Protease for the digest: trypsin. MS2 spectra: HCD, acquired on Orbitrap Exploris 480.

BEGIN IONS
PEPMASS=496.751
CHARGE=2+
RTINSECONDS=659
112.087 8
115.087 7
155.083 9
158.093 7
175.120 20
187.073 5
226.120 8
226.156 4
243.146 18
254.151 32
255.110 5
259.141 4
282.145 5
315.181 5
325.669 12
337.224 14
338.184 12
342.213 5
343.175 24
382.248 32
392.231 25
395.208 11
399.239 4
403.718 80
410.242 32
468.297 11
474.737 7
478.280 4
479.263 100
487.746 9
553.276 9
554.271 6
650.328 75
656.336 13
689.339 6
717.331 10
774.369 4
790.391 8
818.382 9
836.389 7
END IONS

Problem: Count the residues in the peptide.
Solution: Residues: 9.

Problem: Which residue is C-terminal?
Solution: Arginine, symbol R.

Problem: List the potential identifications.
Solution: ADRPGGYTR
Posterior probability: 99%
Other possibilities: n/a

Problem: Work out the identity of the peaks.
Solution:
m/z 112.087: R-NH3 immonium
m/z 155.083: int. PG
m/z 158.093: y1-NH3
m/z 175.120: y1
m/z 187.073: b2
m/z 259.141: y2-NH3
m/z 315.181: a3
m/z 325.669: y6++
m/z 343.175: b3
m/z 395.208: y7-NH3++
m/z 403.718: y7++
m/z 487.746: p-H2O++
m/z 553.276: y5
m/z 554.271: b6
m/z 650.328: y6
m/z 689.339: a7
m/z 717.331: b7
m/z 790.391: a8
m/z 818.382: b8

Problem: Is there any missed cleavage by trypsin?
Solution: Zero.

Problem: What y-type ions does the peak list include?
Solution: y1, y5, y6 and y7.

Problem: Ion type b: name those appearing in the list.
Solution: b2, b3, b6, b7 and b8.